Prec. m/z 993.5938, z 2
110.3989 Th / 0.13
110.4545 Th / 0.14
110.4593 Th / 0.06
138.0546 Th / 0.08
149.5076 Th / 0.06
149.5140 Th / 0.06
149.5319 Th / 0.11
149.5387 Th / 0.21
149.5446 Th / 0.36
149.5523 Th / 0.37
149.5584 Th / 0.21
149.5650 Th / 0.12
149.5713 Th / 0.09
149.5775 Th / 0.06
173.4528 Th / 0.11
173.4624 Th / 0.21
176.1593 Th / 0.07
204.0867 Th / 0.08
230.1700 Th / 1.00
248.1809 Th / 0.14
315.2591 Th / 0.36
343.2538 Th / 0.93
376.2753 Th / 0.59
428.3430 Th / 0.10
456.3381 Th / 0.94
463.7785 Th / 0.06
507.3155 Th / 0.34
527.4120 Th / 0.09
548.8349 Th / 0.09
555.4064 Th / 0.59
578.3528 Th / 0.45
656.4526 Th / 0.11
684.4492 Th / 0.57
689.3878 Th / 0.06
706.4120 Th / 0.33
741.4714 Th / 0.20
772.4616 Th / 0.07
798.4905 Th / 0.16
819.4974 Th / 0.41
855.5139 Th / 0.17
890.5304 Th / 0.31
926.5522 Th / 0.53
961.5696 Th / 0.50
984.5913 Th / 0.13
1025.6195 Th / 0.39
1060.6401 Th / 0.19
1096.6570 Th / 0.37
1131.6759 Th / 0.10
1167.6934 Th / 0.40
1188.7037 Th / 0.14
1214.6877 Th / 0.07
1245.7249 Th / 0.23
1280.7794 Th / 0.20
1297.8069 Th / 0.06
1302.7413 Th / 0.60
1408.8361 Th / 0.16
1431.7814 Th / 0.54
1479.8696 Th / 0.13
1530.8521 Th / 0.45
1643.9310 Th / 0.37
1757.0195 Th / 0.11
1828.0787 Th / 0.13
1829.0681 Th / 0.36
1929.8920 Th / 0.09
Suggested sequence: [TMT6plex]-IIVEGGGAVAALQAMK[TMT6plex] (99%)
Molecular formula: C83[13C]8H158N20[15N]2O24S; Monoisotopic mass: 1985.1749 Da; Observed mass: 1985.173 Da
Assignments: 230.1700 (cleaved tag); 315.2591 (a1); 343.2538 (b1); 376.2753 (y1); 428.3430 (a2); 456.3381 (b2); 507.3155 (y2); 527.4120 (a3); 555.4064 (b3); 578.3528 (y3); 656.4526 (a4); 684.4492 (b4); 689.3878 (y4-NH3); 706.4120 (y4); 741.4714 (b5); 798.4905 (b6); 819.4974 (y5); 855.5139 (b7); 890.5304 (y6); 926.5522 (b8); 961.5696 (y7); 984.5913 (p-H2O++); 1025.6195 (b9); 1060.6401 (y8); 1096.6570 (b10); 1131.6759 (y9); 1167.6934 (b11); 1188.7037 (y10); 1245.7249 (y11); 1280.7794 (b12); 1302.7413 (y12); 1408.8361 (b13); 1431.7814 (y13); 1479.8696 (b14); 1530.8521 (y14); 1643.9310 (y15)

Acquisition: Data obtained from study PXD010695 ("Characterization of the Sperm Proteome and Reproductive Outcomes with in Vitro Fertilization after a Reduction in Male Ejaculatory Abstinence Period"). Derived from Homo sapiens. Digest: trypsin. Instrument: Orbitrap Fusion (fragmentation by HCD).